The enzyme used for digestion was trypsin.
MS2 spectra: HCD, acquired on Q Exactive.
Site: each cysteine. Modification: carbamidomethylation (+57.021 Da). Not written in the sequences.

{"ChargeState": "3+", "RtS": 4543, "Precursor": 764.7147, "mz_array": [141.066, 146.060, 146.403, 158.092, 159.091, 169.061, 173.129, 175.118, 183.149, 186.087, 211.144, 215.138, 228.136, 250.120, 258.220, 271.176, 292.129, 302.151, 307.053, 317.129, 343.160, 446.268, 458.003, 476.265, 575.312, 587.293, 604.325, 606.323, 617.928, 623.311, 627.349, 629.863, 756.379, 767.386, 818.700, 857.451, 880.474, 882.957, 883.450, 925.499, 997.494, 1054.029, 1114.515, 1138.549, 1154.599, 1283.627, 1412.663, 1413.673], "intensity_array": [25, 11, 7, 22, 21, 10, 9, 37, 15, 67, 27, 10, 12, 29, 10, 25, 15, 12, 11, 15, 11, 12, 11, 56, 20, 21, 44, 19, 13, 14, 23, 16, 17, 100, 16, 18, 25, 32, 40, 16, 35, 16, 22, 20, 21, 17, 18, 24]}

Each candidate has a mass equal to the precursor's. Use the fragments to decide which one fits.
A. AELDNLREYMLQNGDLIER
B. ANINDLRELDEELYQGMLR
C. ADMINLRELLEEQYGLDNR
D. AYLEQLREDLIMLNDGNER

Choice B (ANINDLRELDEELYQGMLR). b and y ions with a match: 1 for A, 13 for B, 1 for C and 1 for D.

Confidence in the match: 0.99
Peak labels: 175.118 [y1] | 476.265 [y4] | 604.325 [y5] | 767.386 [y6] | 880.474 [y7] | 1138.549 [y9] | 882.957 [y14^2] | 997.494 [y16^2] | 1054.029 [y17^2] | 186.087 [b2] | 1154.599 [b10] | 1283.627 [b11] | 1412.663 [b12] | 587.293 [y5-NH3] | 169.061 [b2-NH3] | 623.311 [b6-H2O] | 158.092 [a2] | 271.176 [a3] | 228.136 [int. NI] | 292.129 [int. YQ] | 302.151 [int. GML] | 317.129 [int. QGM] | 343.160 [int. IND] | 1413.673 [b12 iso1]